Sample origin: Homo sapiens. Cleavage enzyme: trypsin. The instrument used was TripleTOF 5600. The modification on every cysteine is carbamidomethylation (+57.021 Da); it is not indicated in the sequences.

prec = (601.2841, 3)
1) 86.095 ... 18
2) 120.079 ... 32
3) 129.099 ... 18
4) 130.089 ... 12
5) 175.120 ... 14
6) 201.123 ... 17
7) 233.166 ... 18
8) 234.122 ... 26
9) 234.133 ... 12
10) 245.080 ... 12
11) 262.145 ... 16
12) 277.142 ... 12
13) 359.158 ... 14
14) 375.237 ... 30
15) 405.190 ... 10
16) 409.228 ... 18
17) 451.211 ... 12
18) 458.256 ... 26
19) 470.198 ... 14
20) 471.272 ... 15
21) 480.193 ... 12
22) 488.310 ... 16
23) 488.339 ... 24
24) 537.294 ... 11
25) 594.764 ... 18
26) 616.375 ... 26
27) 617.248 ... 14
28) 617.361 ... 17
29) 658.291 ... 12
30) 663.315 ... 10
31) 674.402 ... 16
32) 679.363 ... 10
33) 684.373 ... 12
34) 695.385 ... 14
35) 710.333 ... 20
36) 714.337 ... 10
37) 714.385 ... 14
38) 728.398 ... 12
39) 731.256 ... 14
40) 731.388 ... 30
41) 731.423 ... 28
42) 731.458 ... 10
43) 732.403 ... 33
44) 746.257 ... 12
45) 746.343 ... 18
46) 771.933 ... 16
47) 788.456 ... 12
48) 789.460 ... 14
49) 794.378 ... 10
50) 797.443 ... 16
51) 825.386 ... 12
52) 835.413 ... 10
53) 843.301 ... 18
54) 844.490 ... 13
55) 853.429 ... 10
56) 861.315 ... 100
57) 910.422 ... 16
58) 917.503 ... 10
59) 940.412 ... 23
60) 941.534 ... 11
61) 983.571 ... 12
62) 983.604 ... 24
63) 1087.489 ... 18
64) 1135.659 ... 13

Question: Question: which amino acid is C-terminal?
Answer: Arginine, i.e. R.

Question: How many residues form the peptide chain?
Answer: Residue count: 15.

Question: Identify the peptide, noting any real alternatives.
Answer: KDDEEEDPLDQLISR [0.99]

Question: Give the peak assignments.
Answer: 861.315 b7+ | 375.237 y3+ | 616.375 y5+ | 86.095 imm L/I | 843.301 b7-H2O+ | 488.310 y4+ | 471.272 y8++ | 175.120 y1+ | 359.158 b3+ | 617.248 b5+ | 714.385 y6-NH3+ | 844.490 y7+ | 941.534 y8+

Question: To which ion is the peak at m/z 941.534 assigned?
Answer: m/z 941.534 is labelled y8+, which refers to the last 8 residues (PLDQLISR), charge 1+.

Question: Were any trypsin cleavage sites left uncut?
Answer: 1, namely after K1.

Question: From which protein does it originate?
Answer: Cytochrome c oxidase assembly factor 4 homolog, mitochondrial (COA4, Q9NYJ1), residues 17 to 31.

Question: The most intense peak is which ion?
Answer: The peak at m/z 861.315 comes from b7+, that is, the first 7 residues (KDDEEED), charge 1+.